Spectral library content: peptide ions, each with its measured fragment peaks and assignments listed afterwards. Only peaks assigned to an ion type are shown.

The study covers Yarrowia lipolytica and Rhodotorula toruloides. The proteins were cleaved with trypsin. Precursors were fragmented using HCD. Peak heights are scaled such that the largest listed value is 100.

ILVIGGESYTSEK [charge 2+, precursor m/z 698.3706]
- 171.114 (2) internal IG
- 185.164 (16) internal LV-CO
- 199.180 (35) a2
- 213.159 (8) internal LV
- 227.175 (70) b2
- 326.244 (36) b3
- 363.185 (4) y3
- 383.265 (3) internal LVIG
- 411.334 (3) a4
- 439.327 (3) b4
- 464.237 (4) y4
- 535.755 (4) y10++
- 585.286 (2) y11++
- 627.294 (2) y5
- 714.330 (6) y6
- 843.373 (3) y7
- 900.393 (21) y8
- 939.402 (2) y9-H2O
- 957.414 (100) y9
- 1052.486 (2) y10-H2O
- 1070.498 (81) y10
- 1169.566 (49) y11
- 1282.652 (4) y12
Reliability: 99%

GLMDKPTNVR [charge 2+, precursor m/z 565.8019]
- 143.117 (21) a2
- 171.112 (10) b2
- 175.118 (6) y1
- 244.128 (12) internal DK
- 247.074 (6) internal MD
- 274.186 (1) y2
- 302.152 (4) b3
- 349.202 (2) y6-NH3++
- 357.716 (14) y6++
- 360.156 (1) internal LMD
- 375.169 (5) internal MDK
- 388.229 (1) y3
- 415.229 (8) y7++
- 417.180 (8) b4
- 471.743 (2) y8-H2O++
- 480.749 (36) y8++
- 489.277 (3) y4
- 527.264 (1) b5-H2O
- 537.291 (5) y9++
- 545.275 (2) b5
- 556.797 (8) p-H2O++
- 557.289 (3) p-NH3++
- 568.321 (2) y5-H2O
- 569.305 (2) y5-NH3
- 586.330 (100) y5
- 697.394 (1) y6-NH3
- 714.425 (23) y6
- 811.434 (1) y7-H2O
- 829.451 (30) y7
- 942.473 (1) y8-H2O
- 956.483 (2) b9
- 960.492 (19) y8
Reliability: 99%

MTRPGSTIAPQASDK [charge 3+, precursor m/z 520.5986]
- 129.101 (3) y1-H2O
- 147.111 (4) y1
- 226.117 (5) internal PQ
- 297.154 (3) internal APQ
- 323.162 (52) y6++
- 349.170 (3) y3
- 357.172 (9) b7-H2O++
- 358.681 (13) y7++
- 366.177 (10) b7++
- 389.195 (4) b3
- 413.712 (8) b8-H2O++
- 420.206 (10) y4
- 422.719 (14) b8++
- 458.237 (11) b9++
- 499.213 (8) internal PQASD
- 531.240 (4) y5-NH3
- 548.266 (7) y5
- 627.309 (6) y6-H2O
- 630.301 (5) b6
- 645.318 (100) y6
- 703.348 (4) a7
- 713.338 (20) b7-H2O
- 714.873 (16) y14++
- 716.355 (40) y7
- 731.348 (58) b7
- 816.438 (8) a8
- 829.437 (6) y8
- 844.432 (32) b8
- 887.472 (5) a9
- 915.468 (20) b9
Reliability: 99%